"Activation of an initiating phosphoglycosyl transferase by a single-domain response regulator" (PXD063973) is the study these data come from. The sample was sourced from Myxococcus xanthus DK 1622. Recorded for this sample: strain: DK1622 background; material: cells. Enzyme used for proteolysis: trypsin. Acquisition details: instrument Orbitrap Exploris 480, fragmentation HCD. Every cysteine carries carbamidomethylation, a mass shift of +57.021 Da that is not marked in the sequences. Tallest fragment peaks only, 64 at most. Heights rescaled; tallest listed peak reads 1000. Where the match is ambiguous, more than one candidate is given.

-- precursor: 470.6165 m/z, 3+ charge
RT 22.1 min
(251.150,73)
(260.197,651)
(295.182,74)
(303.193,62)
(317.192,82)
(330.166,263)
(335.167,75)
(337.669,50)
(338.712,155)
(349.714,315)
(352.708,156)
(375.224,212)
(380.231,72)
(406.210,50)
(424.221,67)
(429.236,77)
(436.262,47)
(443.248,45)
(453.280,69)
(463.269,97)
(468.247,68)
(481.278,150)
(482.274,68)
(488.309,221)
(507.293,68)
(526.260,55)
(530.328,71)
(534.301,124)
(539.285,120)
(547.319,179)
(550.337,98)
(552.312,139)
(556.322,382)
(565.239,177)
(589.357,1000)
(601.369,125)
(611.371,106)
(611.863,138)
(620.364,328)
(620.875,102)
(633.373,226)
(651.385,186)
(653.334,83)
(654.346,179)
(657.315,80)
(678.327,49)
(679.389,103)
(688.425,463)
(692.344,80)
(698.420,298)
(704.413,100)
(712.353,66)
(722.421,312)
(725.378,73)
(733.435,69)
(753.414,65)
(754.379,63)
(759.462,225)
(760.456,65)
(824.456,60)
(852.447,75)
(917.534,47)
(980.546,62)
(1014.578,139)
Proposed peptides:
- AVKPPGTAVTLDLK (prob. 99%)
Mods: none
Formula: C64H112N16O19
Precursor error: -0.9 ppm
Matched intensity: 60%
Backbone bonds with an ion: 11 of 13
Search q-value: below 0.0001
Protein: DnaK family protein (MXAN_3778, Q1D5W3)
Organism: Myxococcus xanthus
Assigned peaks: 260.197 is y2; 295.182 is y5^2+; 317.192 is b7-18^2+; 330.166 is TLD internal; 352.708 is b8-18^2+; 375.224 is y3; 380.231 is y7^2+; 424.221 is PPGTA internal; 429.236 is VTLD internal; 443.248 is TLDL internal; 488.309 is y4; 547.319 is y11-18^2+; 550.337 is b6; 556.322 is y11^2+; 589.357 is y5; 611.863 is y12-17^2+; 620.364 is y12^2+; 633.373 is b7-18; 651.385 is b7; 688.425 is y6; 704.413 is b8-18; 722.421 is b8; 759.462 is y7; 917.534 is y9; 1014.578 is y10